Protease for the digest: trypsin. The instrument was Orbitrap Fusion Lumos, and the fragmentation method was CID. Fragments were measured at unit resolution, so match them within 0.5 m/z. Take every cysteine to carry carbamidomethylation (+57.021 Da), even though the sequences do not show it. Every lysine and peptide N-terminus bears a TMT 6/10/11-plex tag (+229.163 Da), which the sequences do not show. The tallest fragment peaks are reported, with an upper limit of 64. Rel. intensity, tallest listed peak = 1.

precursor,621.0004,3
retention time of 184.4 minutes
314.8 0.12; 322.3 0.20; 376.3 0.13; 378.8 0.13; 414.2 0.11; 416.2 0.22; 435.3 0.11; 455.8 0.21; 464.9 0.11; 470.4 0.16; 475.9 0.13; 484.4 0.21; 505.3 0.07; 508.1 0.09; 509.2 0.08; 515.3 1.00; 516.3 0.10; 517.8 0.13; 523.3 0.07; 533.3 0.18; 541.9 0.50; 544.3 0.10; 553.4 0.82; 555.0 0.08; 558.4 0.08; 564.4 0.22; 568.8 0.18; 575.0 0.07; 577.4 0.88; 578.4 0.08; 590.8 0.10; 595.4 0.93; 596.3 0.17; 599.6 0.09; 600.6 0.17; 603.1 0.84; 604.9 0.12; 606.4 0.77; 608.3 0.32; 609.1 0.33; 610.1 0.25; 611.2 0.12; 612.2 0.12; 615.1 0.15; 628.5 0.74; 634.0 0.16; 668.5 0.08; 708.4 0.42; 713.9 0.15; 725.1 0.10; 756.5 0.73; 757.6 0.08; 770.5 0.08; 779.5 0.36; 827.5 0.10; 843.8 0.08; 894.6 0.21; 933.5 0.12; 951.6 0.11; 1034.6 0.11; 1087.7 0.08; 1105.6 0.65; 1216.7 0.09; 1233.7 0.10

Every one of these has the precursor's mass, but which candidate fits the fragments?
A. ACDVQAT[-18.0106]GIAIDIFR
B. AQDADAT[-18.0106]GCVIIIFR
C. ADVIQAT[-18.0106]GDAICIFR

(C)

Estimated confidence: 0.90
Explained peaks: y2 322.3, y3 435.3, y4 595.4, y5 708.4, y6 779.5, y7 894.6, y8 951.6, y9 1034.6, y9²⁺ 517.8, y10 1105.6, y10²⁺ 553.4, y11 1233.7, b2 416.2, b3 515.3, b4 628.5, b5 756.5, b6 827.5, b7²⁺ 455.8, b8²⁺ 484.4, b9²⁺ 541.9, b11²⁺ 634.0, b12²⁺ 713.9, b13²⁺ 770.5, y8-H2O 933.5, y10-H2O 1087.7, b10²⁺ or y4-H2O 577.4, precursor-H2O³⁺ 615.1, b3 isotope 516.3, y4 isotope 596.3, b5 isotope 757.6